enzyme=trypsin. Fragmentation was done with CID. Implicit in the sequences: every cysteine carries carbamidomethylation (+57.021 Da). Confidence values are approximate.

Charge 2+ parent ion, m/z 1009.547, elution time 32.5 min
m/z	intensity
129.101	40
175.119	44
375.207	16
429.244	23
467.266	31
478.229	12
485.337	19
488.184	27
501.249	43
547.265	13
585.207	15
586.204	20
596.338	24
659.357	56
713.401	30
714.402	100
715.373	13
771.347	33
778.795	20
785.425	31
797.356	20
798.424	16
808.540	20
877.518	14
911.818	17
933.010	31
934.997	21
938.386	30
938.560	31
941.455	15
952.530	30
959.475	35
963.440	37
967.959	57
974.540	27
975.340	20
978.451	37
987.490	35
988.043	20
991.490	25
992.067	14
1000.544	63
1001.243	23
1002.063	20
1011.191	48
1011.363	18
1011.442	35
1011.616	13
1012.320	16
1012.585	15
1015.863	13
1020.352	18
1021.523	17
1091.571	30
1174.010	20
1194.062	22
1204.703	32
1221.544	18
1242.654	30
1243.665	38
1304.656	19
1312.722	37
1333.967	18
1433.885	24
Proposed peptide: none found